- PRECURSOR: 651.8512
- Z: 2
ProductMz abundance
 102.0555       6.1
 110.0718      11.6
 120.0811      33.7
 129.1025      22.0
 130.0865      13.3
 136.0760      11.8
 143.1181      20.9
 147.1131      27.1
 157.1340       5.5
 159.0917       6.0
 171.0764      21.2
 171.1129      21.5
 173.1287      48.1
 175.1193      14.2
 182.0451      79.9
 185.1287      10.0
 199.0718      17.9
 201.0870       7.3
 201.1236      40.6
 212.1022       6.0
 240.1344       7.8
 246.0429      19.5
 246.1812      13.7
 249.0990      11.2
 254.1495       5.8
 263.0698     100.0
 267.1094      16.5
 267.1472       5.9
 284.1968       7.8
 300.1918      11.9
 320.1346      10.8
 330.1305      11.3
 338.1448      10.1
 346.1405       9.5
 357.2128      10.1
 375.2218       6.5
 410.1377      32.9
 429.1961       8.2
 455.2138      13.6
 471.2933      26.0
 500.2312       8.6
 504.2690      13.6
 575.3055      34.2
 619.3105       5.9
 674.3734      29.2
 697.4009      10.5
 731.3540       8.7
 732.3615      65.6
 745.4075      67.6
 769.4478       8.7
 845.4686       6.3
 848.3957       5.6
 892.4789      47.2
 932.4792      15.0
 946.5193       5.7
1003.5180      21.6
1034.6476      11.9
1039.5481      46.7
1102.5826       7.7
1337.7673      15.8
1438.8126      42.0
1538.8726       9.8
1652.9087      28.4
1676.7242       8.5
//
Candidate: SIVASIPLEDMK [90%]
Monoisotopic mass: 1301.6901 Da; Error: -1.7 ppm; Bonds covered: 5 of 11; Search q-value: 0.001; From protein: Serine/threonine-protein phosphatase 2A activator (Tb08.29O9.490, Q580F3); Protein's organism: Trypanosoma brucei; Observed mass: 1301.688 Da; Order taken from the database: S1-I2, S5-I6, P7-M11
Explained peaks:
imm E 102.0555
y1-H2O 129.1025
y1-NH3 130.0865
y1 147.1131
a2 173.1287
b2 201.1236
b3 300.1918
y6 732.3615
y8 932.4792
y9 1003.5180
y10 1102.5826

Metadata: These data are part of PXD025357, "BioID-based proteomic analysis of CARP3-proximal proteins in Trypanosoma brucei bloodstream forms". Organism of origin: Trypanosoma brucei. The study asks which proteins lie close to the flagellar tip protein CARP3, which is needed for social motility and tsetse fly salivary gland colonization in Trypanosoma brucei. Recorded for this sample: material: cells; time: bloodstream form. The proteins were cleaved with trypsin. Instrument for these spectra: Q Exactive. Charge deconvolution was applied to those fragments whose charge was readable.